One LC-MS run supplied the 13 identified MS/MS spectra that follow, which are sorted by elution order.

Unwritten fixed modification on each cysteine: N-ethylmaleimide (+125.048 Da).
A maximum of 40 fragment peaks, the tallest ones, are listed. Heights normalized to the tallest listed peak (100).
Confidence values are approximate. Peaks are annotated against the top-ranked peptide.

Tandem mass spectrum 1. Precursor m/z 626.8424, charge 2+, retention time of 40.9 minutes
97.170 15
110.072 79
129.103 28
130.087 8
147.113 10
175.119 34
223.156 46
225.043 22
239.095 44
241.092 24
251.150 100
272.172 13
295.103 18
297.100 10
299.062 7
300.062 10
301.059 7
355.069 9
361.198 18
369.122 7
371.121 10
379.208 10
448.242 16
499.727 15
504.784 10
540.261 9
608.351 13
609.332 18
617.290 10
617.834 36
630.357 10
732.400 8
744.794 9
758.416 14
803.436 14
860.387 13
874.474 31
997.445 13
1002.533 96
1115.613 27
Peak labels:
175.119: y1
732.400: y6
803.436: y7
874.474: y8
1002.533: y9
1115.613: y10
251.150: b2
379.208: b3
361.198: b3-H2O
223.156: a2
617.834: parent-H2O++
110.072: Imm-H
Plausible peptides: {"HLQAAQQSLTR": 0.99}
PTMs: none
Monoisotopic mass: 1251.6684 Da
Bonds covered: 6 of 10
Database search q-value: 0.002
Observed mass: 1251.670 Da

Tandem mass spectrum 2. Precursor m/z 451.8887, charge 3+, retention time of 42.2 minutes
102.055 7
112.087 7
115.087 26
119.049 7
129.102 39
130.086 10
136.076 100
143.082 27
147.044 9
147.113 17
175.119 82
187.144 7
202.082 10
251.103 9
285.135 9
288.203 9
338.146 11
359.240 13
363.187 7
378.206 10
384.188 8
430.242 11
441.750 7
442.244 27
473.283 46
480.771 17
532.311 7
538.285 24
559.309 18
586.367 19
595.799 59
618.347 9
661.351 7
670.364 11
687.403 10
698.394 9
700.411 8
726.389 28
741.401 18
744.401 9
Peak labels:
147.113: y1
363.187: y3
559.309: y5
687.403: y6
480.771: y9++
538.285: y10++
595.799: y11++
129.102: y1-H2O
130.086: y1-NH3
251.103: a2
102.055: Imm-E
136.076: Imm-Y
Plausible peptides: {"YDDSSVKPVSEK": 0.99}
PTMs: none
Monoisotopic mass: 1352.6460 Da
Bonds covered: 7 of 11
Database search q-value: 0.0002
Observed mass: 1352.644 Da
Apparently also in the isolation window: GGSNINAIR, charge 2, m/z 451.25; its peaks: y1 175.119, b3 202.082, y2 288.203, y3 359.240, y4 473.283, y5 586.367, y6 700.411

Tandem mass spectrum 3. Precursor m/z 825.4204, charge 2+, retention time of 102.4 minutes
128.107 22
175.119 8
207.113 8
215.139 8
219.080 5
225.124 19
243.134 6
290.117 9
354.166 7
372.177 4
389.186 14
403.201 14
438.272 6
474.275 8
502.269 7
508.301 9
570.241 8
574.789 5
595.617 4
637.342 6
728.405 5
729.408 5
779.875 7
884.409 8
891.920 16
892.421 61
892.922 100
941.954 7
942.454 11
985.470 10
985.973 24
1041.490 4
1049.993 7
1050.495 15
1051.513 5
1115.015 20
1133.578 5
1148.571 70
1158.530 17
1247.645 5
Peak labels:
175.119: y1
1051.513: y10
1148.571: y11
574.789: y11++
1247.645: y12
403.201: b4
502.269: b5
438.272: b5-CH4SO
474.275: a5
Plausible peptides: {"IAAM(ox)VPGTPGSVSYQR": 0.90}
PTMs: oxidation on M4
Monoisotopic mass: 1648.8243 Da
Bonds covered: 4 of 15
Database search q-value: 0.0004
Observed mass: 1648.826 Da

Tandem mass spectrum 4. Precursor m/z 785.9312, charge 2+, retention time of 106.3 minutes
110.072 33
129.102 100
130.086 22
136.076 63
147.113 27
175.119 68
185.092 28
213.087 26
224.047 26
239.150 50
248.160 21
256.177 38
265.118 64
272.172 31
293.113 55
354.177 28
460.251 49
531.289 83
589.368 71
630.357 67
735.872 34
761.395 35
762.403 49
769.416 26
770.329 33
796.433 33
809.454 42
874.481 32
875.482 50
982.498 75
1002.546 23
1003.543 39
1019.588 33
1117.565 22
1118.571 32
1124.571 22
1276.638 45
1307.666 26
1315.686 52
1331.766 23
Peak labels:
175.119: y1
589.368: y5
1315.686: y12
256.177: b2
796.433: b7
982.498: b9
239.150: b2-NH3
Plausible peptides: {"VRPLQSDADLTSLR": 0.90}
PTMs: none
Monoisotopic mass: 1569.8475 Da
Bonds covered: 4 of 13
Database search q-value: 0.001
Observed mass: 1569.848 Da

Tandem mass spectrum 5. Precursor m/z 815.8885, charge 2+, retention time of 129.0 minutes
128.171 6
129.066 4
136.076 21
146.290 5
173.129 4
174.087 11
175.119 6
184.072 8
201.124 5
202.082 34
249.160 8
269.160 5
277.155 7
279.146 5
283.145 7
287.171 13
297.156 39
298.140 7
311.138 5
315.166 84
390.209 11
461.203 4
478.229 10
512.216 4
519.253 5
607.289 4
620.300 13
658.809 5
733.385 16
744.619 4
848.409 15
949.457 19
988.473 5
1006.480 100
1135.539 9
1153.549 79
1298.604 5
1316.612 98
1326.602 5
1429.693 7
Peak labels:
175.119: y1
390.209: y3
519.253: y4
620.300: y5
733.385: y6
848.409: y7
949.457: y8
1006.480: y9
1153.549: y10
1316.612: y11
658.809: y11++
1429.693: y12
202.082: b2
315.166: b3
478.229: b4
988.473: y9-H2O
1135.539: y10-H2O
1298.604: y11-H2O
184.072: b2-H2O
297.156: b3-H2O
298.140: b3-NH3
461.203: b4-NH3
607.289: b5-H2O
174.087: a2
287.171: a3
173.129: internal SI-CO
201.124: internal SI
249.160: internal IY-CO
277.155: internal IY
283.145: internal YF-CO
311.138: internal YF
136.076: Imm-Y
Plausible peptides: {"NSIYFGTDLTESQR": 0.99}
PTMs: none
Monoisotopic mass: 1629.7635 Da
Bonds covered: 11 of 13
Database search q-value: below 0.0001
Observed mass: 1629.762 Da

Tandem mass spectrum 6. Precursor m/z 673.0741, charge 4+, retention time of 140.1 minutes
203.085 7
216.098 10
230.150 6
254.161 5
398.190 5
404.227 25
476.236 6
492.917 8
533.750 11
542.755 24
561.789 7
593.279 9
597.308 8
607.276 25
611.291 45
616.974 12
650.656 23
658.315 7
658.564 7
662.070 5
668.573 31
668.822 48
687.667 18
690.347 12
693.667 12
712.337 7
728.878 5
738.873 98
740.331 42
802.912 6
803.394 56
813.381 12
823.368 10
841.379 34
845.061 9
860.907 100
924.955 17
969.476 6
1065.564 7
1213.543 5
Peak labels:
404.227: y6++
561.789: y8++
597.308: y9++
690.347: y10++
738.873: y11++
492.917: y11+++
803.394: y12++
860.907: y13++
924.955: y14++
616.974: y14+++
650.656: y15+++
693.667: y16+++
845.061: y22+++
254.161: b2
611.291: b7
740.331: b8
841.379: b9
969.476: b10
542.755: b11++
1213.543: b12
607.276: b12++
593.279: b7-H2O
823.368: b9-H2O
476.236: b10-H2O++
533.750: b11-H2O++
712.337: a8
813.381: a9
668.573: parent-H2O++++
668.822: parent-NH3++++
230.150: internal TK
Plausible peptides: {"RPGAGGDETKDEPWAWESREFLR": 0.99}
PTMs: none
Monoisotopic mass: 2688.2681 Da
Bonds covered: 12 of 22
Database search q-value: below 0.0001
Observed mass: 2688.267 Da

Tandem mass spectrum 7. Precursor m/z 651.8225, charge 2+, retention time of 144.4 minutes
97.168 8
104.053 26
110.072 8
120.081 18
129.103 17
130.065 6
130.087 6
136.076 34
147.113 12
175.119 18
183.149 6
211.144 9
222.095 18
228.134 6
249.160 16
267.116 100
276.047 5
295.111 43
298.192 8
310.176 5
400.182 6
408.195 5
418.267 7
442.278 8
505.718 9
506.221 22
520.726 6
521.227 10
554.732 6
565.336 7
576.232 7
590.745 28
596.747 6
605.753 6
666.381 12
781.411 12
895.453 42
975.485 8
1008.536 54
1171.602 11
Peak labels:
147.113: y1
418.267: y4
565.336: y5
666.381: y6
781.411: y7
895.453: y8
1008.536: y9
1171.602: y10
295.111: b2
408.195: b3
129.103: y1-H2O
130.087: y1-NH3
267.116: a2
228.134: internal LN
104.053: Imm-M
120.081: Imm-F
136.076: Imm-Y
Plausible peptides: {"MYLNDTFGTLK": 0.99}
PTMs: none
Monoisotopic mass: 1301.6326 Da
Bonds covered: 8 of 10
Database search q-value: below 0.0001
Observed mass: 1301.630 Da

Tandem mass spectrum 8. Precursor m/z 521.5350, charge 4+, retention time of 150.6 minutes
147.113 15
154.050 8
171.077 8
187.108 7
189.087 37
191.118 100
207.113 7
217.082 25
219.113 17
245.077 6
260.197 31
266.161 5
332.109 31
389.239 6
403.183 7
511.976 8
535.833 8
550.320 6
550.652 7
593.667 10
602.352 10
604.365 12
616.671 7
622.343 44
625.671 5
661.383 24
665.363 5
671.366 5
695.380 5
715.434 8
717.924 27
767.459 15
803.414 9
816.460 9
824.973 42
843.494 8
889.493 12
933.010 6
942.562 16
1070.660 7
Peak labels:
147.113: y1
260.197: y2
389.239: y3
602.352: y5
715.434: y6
843.494: y7
942.562: y8
1070.660: y9
535.833: y9++
604.365: y10++
661.383: y11++
717.924: y12++
767.459: y13++
511.976: y13+++
824.973: y14++
550.320: y14+++
889.493: y15++
933.010: y16++
622.343: y16+++
671.366: y17+++
219.113: b2
816.460: y14-NH3++
191.118: a2
189.087: internal SE-CO
217.082: internal SE
245.077: internal ED
266.161: internal HK
332.109: internal SED
550.652: y14+++ isotope
Plausible peptides: {"AFSEDVLNHKVQLNVELK": 0.99}
PTMs: none
Monoisotopic mass: 2082.1110 Da
Bonds covered: 16 of 17
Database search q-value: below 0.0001
Observed mass: 2082.111 Da

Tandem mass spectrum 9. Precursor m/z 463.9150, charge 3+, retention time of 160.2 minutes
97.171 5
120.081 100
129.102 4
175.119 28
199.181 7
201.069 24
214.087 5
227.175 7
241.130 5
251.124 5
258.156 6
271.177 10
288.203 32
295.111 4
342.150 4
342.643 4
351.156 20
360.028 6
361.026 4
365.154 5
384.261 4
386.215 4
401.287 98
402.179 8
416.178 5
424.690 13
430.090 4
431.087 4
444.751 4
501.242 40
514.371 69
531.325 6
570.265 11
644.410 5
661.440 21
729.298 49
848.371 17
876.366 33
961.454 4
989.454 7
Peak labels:
175.119: y1
288.203: y2
401.287: y3
514.371: y4
661.440: y5
258.156: b2
386.215: b3
501.242: b4
251.124: b4++
729.298: b5
365.154: b5++
876.366: b6
989.454: b7
271.177: y2-NH3
384.261: y3-NH3
644.410: y5-NH3
241.130: b2-NH3
848.371: a6
961.454: a7
199.181: internal LL-CO
227.175: internal LL
120.081: Imm-F
Plausible peptides: {"TRQDCFLLLR": 0.99}
PTMs: only the fixed ones
Monoisotopic mass: 1388.7235 Da
Bonds covered: 8 of 9
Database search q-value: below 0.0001
Observed mass: 1388.723 Da

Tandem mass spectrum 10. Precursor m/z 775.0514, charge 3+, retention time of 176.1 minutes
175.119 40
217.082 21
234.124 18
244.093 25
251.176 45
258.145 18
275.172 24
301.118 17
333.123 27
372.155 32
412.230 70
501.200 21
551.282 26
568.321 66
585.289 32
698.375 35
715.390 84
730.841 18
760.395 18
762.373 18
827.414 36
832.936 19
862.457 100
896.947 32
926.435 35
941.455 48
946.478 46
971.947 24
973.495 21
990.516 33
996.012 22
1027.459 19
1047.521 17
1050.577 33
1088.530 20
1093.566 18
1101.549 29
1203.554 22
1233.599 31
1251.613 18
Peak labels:
175.119: y1
1251.613: y10
896.947: y15++
946.478: y16++
996.012: y17++
333.123: b3
1233.599: y10-H2O
Plausible peptides: {"M(ox)GQVVEADILGDEWKGYQLR": 0.90}
PTMs: oxidation on M1
Monoisotopic mass: 2322.1314 Da
Bonds covered: 5 of 19
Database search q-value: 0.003
Observed mass: 2322.132 Da

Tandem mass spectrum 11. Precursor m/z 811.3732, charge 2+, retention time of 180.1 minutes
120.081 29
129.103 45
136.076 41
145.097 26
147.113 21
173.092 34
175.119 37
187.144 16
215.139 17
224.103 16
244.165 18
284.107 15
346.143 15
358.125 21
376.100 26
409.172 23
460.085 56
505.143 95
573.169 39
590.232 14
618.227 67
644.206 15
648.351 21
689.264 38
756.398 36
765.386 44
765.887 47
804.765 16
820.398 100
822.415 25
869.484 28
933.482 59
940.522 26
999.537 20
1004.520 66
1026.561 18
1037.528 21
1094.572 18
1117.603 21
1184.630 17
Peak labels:
175.119: y1
648.351: y5
820.398: y7
933.482: y8
1004.520: y9
1117.603: y10
376.100: b2
505.143: b3
618.227: b4
689.264: b5
756.398: y7-CH4SO
869.484: y8-CH4SO
940.522: y9-CH4SO
590.232: a4
Plausible peptides: {"CM(ox)ELALGDVM(ox)NIR": 0.99}
PTMs: oxidation on M2 and oxidation on M10
Monoisotopic mass: 1620.7310 Da
Bonds covered: 7 of 12
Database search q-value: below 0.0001
Observed mass: 1620.732 Da

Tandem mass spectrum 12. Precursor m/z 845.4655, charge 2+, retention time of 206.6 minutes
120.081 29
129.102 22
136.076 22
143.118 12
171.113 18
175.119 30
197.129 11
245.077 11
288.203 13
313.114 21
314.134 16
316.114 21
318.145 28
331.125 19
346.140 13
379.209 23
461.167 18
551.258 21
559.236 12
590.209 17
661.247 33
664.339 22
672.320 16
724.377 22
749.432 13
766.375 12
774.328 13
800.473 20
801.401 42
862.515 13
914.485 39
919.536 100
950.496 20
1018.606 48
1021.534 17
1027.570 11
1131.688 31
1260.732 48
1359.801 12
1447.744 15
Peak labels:
175.119: y1
288.203: y2
749.432: y6
862.515: y7
919.536: y8
1018.606: y9
1131.688: y10
1260.732: y11
1359.801: y12
331.125: b4
559.236: b6
672.320: b7
313.114: b4-H2O
143.118: internal AV-CO
171.113: internal AV
136.076: Imm-Y
Plausible peptides: {"DGSAVELVGLQYAVLR": 0.99}
PTMs: none
Monoisotopic mass: 1688.9097 Da
Bonds covered: 9 of 15
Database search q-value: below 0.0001
Observed mass: 1688.916 Da

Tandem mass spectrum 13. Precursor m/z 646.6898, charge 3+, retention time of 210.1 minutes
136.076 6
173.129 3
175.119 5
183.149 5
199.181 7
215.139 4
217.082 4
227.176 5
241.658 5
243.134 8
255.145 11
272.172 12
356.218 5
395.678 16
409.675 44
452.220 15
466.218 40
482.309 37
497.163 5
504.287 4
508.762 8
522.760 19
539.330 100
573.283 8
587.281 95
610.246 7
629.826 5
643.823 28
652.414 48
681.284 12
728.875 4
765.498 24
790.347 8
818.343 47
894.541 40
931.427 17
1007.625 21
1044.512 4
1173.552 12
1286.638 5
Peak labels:
175.119: y1
272.172: y2
482.309: y4
241.658: y4++
539.330: y5
652.414: y6
765.498: y7
894.541: y8
1007.625: y9
497.163: b4
610.246: b5
681.284: b6
818.343: b7
409.675: b7++
931.427: b8
466.218: b8++
1044.512: b9
522.760: b9++
1173.552: b10
587.281: b10++
1286.638: b11
643.823: b11++
728.875: b13++
255.145: y2-NH3
217.082: a2
790.347: a7
199.181: internal II-CO
215.139: internal IE-CO
227.176: internal II
243.134: internal IE
356.218: internal IIE
Plausible peptides: {"DEDHLAHIIELLGPIPR": 0.90}
PTMs: none
Monoisotopic mass: 1937.0371 Da
Bonds covered: 12 of 16
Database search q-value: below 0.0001
Observed mass: 1937.048 Da

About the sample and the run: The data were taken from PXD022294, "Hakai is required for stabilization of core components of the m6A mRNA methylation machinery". The sample was taken from Drosophila melanogaster. Sample details: strain: S2R+; material: cells; genotype: control knockdown (lacZ dsRNA). The protein sample was treated with trypsin for digestion. Mass spectrometer Q Exactive Plus, fragmentation HCD.